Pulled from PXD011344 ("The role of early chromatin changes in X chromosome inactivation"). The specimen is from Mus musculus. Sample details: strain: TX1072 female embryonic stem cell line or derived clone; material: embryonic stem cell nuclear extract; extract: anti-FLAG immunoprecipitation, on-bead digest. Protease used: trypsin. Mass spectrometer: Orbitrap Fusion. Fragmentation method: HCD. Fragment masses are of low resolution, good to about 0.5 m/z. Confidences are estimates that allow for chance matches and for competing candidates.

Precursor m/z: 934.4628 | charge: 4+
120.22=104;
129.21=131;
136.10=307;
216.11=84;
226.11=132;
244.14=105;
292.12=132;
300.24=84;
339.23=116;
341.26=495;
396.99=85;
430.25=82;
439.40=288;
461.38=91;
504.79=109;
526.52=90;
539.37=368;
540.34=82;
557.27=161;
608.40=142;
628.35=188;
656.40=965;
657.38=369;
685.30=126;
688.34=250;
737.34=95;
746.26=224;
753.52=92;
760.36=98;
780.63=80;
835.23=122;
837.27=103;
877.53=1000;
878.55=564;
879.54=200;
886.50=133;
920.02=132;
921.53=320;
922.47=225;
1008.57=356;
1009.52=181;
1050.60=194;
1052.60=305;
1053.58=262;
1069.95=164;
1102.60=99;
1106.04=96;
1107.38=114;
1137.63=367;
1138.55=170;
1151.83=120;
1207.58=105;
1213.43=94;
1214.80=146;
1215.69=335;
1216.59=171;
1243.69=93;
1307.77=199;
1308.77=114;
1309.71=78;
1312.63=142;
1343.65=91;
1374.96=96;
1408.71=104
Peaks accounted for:
- y2, 244.14
- y3, 341.26
- y5, 539.37
- y7, 780.63
- y8, 877.53
- y8²⁺, 439.40
- y9, 1008.57
- y9²⁺, 504.79
- y10, 1137.63
- y12, 1307.77
- y13, 1408.71
- b5, 557.27
- b6, 656.40
- b7, 753.52
- b9, 921.53
- b9²⁺, 461.38
- b10, 1052.60
- b11, 1215.69
- b11²⁺, 608.40
- b12, 1343.65
- b21²⁺, 1214.80
- y1-H2O, 129.21
- y2-H2O, 226.11
- a4, 430.25
- imm. F, 120.22
- imm. Y, 136.10
- b6 13C, 657.38
- y8 13C, 878.55
- b9 13C, 922.47
- y9 13C, 1009.52
- y10 13C, 1138.55
- b11 13C, 1216.59
- y12 13C, 1308.77
ID: KAEEVVPPAMYQFSQYVCQQTGLEMPQLPTPPK
Certainty: 0.99
Mass error: +0.7 ppm
Share of listed intensity explained: 68%
Backbone bonds with an ion: 16 of 32
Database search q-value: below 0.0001
Source protein: MICOS complex subunit MIC13 (Micos13, Q8R404)
Location: 43-75
Species: Mus musculus
Observed mass: 3733.822 Da